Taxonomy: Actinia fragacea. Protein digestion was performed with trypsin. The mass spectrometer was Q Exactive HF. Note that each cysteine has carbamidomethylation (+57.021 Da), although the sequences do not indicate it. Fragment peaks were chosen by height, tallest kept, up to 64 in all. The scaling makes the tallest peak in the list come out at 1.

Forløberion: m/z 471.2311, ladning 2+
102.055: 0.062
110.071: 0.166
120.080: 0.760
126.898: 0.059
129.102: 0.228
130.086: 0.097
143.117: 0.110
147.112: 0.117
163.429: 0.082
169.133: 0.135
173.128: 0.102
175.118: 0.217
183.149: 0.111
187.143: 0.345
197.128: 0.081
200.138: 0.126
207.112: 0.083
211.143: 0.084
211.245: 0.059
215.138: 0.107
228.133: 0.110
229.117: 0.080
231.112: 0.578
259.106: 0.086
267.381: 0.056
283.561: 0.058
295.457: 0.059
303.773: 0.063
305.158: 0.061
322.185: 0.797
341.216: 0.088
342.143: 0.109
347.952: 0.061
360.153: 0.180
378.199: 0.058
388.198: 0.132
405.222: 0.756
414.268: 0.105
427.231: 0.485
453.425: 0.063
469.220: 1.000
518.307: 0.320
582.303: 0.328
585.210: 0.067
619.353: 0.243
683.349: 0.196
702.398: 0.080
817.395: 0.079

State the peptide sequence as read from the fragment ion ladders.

Converting the precursor at m/z 471.2311 (2+) to neutral mass gives 940.448 Da.

Starting from water plus a proton (19.018), the y series reads from the C-terminus:
y1 175.118: +156.100 = R
y2 322.185: +147.067 = F
y3 469.220: +147.035 = M(+15.99)
y4 582.303: +113.083 = L/I
y5 683.349: +101.046 = T
From the last y ion to the intact peptide (MH+): 258.11 = a gap, not read here

Sequence with mass gaps: [gap 258.11]TLM(ox)FR. Mass does not tell L from I, so L stands for either.

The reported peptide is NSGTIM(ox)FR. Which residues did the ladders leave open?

NSG accounts for the 258.11 gap (calc. 258.096).
Total: 940.444 Da calculated, 940.448 Da from the precursor.

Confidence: 0.98
Assigned peaks: imm. F = 120.08, y1 = 175.12, int. TI-CO = 187.14, int. TI-H2O = 197.13, int. TI = 215.14, y2-NH3 = 305.16, y2 = 322.19, b4 = 360.15, y3-CH4SO = 405.22, y3 = 469.22, y4-CH4SO = 518.31, y4 = 582.30, y5-CH4SO = 619.35, y5 = 683.35